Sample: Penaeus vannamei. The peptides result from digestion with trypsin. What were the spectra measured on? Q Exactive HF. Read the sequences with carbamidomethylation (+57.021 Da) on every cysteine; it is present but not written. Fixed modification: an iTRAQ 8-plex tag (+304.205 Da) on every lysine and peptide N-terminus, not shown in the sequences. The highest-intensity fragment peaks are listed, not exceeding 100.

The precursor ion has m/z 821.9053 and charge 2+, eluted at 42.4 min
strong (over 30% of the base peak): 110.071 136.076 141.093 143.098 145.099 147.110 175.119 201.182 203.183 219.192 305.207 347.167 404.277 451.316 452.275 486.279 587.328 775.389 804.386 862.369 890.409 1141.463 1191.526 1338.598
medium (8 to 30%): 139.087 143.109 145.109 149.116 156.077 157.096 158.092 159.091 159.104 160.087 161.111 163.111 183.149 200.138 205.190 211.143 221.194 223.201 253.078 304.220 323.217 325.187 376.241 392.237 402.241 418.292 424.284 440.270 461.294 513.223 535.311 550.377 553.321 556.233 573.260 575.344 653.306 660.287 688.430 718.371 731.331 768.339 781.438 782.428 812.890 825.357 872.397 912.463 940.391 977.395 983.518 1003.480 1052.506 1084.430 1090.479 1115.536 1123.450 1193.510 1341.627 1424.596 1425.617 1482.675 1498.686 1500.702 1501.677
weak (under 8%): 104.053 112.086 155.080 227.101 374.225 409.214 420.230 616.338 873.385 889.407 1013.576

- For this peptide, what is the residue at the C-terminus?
  R, arginine.

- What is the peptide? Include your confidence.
  FTLDMASPEGDR (0.99)

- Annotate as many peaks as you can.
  {"imm M": 104.053, "imm R-NH3": 112.086, "y1-NH3": 158.092, "y1": 175.119, "y3": 347.167, "a1": 424.284, "b1": 452.275, "b2-H2O": 535.311, "b2": 553.321, "y5-NH3": 556.233, "y5": 573.260, "y6": 660.287, "y7": 731.331, "b4": 781.438, "parent-H2O^2": 812.890, "y8": 862.369, "b5": 912.463, "y9": 977.395, "b6": 983.518, "y10": 1090.479, "y11": 1191.526}

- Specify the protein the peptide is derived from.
  N-acetyltransferase domain-containing protein (C7M84_017914, A0A3R7M0R4), residues 366 to 377 (other genes whose proteins hold it: 1).